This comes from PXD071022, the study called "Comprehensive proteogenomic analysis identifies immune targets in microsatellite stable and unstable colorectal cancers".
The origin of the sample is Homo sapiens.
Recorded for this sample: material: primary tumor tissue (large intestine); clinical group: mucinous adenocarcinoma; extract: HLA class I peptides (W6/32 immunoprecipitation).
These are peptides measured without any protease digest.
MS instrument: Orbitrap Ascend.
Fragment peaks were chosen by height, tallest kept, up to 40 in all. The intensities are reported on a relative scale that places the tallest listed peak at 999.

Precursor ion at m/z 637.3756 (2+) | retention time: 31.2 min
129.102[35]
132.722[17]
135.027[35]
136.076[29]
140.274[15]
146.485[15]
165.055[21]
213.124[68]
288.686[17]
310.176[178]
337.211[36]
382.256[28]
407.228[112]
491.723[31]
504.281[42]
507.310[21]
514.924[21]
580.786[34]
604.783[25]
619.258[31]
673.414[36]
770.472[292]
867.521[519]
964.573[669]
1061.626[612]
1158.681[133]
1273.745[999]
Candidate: KPRPPPPPPPPP
Posterior probability: 0.99
Error: +1.9 ppm
Share of listed intensity explained: 92%
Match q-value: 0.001
Order taken from the database: K1-R3
Labelled peaks:
129.102[35] "unknown"
132.722[17] "unknown"
135.027[35] "unknown"
136.076[29] "unknown"
140.274[15] "unknown"
146.485[15] "unknown"
165.055[21] "unknown"
213.124[68] "y2"
288.686[17] "unknown"
310.176[178] "y3"
337.211[36] "b6^2"
382.256[28] "b3"
407.228[112] "y4"
491.723[31] "unknown"
504.281[42] "y5"
507.310[21] "unknown"
514.924[21] "unknown"
580.786[34] "unknown"
604.783[25] "unknown"
619.258[31] "unknown"
673.414[36] "b6"
770.472[292] "b7"
867.521[519] "b8"
964.573[669] "b9"
1061.626[612] "b10"
1158.681[133] "b11"
1273.745[999] "prec"